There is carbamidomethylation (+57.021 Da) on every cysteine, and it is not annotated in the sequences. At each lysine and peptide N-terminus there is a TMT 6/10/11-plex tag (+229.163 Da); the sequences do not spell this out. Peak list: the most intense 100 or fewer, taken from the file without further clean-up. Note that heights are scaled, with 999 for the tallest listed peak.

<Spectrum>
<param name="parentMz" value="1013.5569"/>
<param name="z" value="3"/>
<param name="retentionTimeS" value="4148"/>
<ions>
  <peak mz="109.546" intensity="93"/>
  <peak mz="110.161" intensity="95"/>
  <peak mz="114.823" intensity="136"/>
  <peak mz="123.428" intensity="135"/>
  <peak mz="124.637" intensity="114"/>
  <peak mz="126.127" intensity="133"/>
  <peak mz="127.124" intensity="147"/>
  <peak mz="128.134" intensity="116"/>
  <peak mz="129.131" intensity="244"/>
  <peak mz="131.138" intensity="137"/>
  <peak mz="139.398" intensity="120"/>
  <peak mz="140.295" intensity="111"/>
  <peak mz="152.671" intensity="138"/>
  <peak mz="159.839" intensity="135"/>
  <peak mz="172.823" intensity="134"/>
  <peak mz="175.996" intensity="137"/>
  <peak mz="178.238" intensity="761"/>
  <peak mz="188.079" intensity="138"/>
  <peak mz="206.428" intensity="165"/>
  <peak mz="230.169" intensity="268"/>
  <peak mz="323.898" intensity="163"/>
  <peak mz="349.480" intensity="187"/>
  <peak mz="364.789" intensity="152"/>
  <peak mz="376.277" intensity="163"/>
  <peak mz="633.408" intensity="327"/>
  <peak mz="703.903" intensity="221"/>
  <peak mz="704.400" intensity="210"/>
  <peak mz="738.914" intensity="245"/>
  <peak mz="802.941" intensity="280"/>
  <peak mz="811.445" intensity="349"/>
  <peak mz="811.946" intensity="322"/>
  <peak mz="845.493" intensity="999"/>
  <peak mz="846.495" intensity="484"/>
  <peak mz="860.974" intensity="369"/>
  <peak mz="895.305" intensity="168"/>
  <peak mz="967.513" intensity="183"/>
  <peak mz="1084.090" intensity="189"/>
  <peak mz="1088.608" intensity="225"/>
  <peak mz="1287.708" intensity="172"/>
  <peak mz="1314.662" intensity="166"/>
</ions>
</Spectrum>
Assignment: SPRPTSAPAIAQSQVTEGSVPDASVK - strong, 90%
PTMs: only the fixed ones | Mass error: +1.3 ppm | Explained intensity: 62% | Backbone bonds with an ion: 7 of 25 | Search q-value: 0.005 | Protein match: Protein 4.1 (EPB41, A0ABI7ZZS3) | Organism: Felis catus | Observed mass: 3037.649 Da | Residues whose order the peaks leave open: S1-Q12, S13-Q14, T16-E17, G18-V20, P21-D22, A23-V25
Peak annotations:
376.277 → y1 +K
633.408 → y4 +ASV
845.493 → y6 +PD
1088.608 → y9 +GSV
703.903 → b12^2+
811.445 → b14^2+ +SQ
860.974 → b15^2+ +V
1084.090 → y20-17^2+
738.914 → b13-17^2+
802.941 → b14-17^2+
967.513 → b17-17^2+
230.169 → cleaved tag
126.127 → reporter
127.124 → reporter
128.134 → reporter
129.131 → reporter
131.138 → reporter
704.400 → b12^2+ isotope
811.946 → b14^2+ isotope
846.495 → y6 isotope

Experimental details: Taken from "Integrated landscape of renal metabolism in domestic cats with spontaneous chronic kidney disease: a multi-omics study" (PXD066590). The sample originates from Felis catus. The sample: material: kidney cortex. Digestion was done with trypsin. Instrument used: Orbitrap Fusion Lumos.